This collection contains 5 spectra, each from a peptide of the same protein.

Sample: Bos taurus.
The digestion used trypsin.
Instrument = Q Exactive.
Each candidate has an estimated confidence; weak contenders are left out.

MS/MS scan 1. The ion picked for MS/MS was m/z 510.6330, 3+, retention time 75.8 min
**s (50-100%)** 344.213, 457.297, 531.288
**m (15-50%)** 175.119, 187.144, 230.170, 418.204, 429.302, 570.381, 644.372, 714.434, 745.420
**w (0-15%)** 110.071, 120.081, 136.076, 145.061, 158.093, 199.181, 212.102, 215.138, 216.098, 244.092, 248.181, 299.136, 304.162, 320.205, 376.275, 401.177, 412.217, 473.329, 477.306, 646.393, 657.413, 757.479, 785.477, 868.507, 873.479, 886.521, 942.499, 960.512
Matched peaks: {"b2": 457.297, "y4": 531.288, "b1": 344.213, "y1": 175.119, "y3": 418.204, "b3": 570.381, "y5": 644.372, "b5": 714.434, "a2": 429.302, "whole tag": 230.170, "y6": 745.420, "internal TL-CO": 187.144, "y9": 960.512, "b4": 657.413, "b6": 785.477, "y3-NH3": 401.177, "y9-H2O": 942.499, "internal SG": 145.061, "y8": 873.479, "b7-H2O": 868.507, "internal SGA": 216.098, "b7": 886.521, "a6": 757.479, "internal NE": 244.092, "internal TL": 215.138, "y2": 304.162, "y1-NH3": 158.093}
First choice: [TMT6plex]-NLISGATLINER, 99%

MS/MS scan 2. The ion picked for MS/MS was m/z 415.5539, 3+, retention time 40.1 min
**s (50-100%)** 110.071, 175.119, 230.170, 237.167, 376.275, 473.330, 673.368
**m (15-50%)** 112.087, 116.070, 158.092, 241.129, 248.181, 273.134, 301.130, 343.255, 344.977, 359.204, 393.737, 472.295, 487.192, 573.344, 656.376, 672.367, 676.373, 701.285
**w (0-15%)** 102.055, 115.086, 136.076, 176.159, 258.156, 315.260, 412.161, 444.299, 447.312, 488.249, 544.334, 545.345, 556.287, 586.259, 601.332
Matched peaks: {"y1": 376.275, "whole tag": 230.170, "y2": 473.330, "imm. H": 110.071, "y2^2": 237.167, "b2": 301.130, "a2": 273.134, "b6": 701.285, "b4": 487.192, "b3-H2O": 412.161, "imm. Y": 136.076, "imm. E": 102.055, "b5": 586.259}
First choice: HYEGVDAPK[TMT6plex], 99%

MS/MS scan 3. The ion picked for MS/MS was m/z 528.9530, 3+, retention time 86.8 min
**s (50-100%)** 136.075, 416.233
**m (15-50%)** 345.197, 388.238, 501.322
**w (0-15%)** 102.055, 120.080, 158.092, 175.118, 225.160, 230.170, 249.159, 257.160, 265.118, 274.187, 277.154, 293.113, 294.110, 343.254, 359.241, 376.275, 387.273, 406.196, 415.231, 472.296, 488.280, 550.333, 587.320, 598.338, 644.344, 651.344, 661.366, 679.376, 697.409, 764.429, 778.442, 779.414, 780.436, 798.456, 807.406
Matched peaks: {"imm. Y": 136.075, "y1": 175.118, "b4": 644.344, "y5": 679.376, "b5": 807.406, "y4": 550.333, "whole tag": 230.170, "a5": 779.414, "b3": 587.320, "b2": 472.296, "imm. E": 102.055, "y3": 387.273, "y6": 778.442, "y2": 274.187, "y1-NH3": 158.092, "b1": 343.254, "y2-NH3": 257.160, "internal EYL": 406.196, "y5-H2O": 661.366}
First choice: [TMT6plex]-IEN[Deamidated]GYVEYLVR, 99%

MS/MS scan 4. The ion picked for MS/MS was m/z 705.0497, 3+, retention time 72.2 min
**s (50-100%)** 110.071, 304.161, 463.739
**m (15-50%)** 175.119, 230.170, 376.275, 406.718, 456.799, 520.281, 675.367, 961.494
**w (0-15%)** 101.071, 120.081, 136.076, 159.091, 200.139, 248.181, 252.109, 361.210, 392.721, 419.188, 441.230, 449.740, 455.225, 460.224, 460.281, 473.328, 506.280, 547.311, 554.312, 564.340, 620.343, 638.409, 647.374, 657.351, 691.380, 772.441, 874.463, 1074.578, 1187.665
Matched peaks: {"imm. H": 110.071, "y2": 304.161, "b6^2": 463.739, "b4": 675.367, "whole tag": 230.170, "b5^2": 406.718, "y1": 175.119, "b7^2": 520.281, "y9": 961.494, "y3": 419.188, "y10": 1074.578, "b3": 547.311, "internal HN": 252.109, "a4": 647.374, "y8": 874.463, "b2": 460.281, "imm. Q": 101.071, "b1": 361.210, "b9^2": 620.343, "y11": 1187.665, "b6-NH3^2": 455.225}
First choice: [TMT6plex]-MVSQHNLISGATLIN[Deamidated]ER, 99%

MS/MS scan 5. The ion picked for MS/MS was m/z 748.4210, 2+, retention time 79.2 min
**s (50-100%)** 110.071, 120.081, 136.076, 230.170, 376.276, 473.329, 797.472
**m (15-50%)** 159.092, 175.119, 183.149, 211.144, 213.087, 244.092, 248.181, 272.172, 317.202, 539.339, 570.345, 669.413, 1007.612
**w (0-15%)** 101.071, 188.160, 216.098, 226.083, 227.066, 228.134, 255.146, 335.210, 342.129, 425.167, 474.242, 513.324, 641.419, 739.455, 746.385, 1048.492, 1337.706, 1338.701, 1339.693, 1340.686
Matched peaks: {"whole tag": 230.170, "b6": 797.472, "b4": 570.345, "b5": 669.413, "y2-H2O": 244.092, "b1": 317.202, "b8": 1007.612, "b3": 513.324, "imm. Q": 101.071, "a5": 641.419}
First choice: [TMT6plex]-SPVGVQPILNEN, 99%

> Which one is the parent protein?
Haptoglobin (HP, Q2TBU0).

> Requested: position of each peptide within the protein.
IENGYVEYLVR (93-103), MVSQHNLISGATLINER (174-190), NLISGATLINER (179-190), HYEGVDAPK (307-315), SPVGVQPILNEN (321-332).

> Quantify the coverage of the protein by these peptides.
49 of 401 amino acid residues (12%).